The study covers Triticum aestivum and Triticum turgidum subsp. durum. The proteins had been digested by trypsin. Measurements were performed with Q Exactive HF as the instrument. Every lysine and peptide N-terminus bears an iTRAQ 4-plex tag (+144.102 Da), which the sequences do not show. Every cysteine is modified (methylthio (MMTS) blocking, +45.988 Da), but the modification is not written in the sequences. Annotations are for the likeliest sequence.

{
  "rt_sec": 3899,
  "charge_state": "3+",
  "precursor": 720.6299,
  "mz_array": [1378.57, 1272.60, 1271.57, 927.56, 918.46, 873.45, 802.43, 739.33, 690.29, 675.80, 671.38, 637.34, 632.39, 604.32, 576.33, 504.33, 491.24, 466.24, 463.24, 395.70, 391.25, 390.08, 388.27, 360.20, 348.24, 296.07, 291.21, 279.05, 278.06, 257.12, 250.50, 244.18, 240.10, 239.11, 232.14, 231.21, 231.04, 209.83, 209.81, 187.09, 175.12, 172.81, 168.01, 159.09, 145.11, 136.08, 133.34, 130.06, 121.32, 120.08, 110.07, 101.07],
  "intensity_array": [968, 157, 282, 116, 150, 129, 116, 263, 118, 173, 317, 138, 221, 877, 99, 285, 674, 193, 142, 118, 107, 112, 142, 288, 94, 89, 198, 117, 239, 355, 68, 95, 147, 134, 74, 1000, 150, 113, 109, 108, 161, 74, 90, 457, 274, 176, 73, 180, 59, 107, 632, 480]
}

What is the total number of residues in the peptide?
The peptide has 16 residues.

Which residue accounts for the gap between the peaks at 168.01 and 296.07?
Subtraction gives 128.06, which matches the residue mass of glutamine (Q) (128.06).

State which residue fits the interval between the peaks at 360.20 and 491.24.
Here the gap is 131.04, a match for methionine (M) with its residue mass of 131.04.

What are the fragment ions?
168.01: y1 +C, 296.07: y2 +Q, 232.14: b1 +S, 360.20: b2 +Q, 491.24: b3 +M, 604.32: b4 +L, 918.46: b6 +WQ, 1378.57: b10, 739.33: b11++ +V, 278.06: y2-H2O, 279.05: y2-NH3, 576.33: a4, 257.12: QQ internal, 101.07: immonium Q, 110.07: immonium H, 159.09: immonium W, 145.11: cleaved tag

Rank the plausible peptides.
#1 SQMLWQSSCHVMQQQC 0.99

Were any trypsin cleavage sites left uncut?
There are none.

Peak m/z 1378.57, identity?
The peak at m/z 1378.57 is the ion b10, which here means the first 10 residues (SQMLWQSSCH), charge 1+.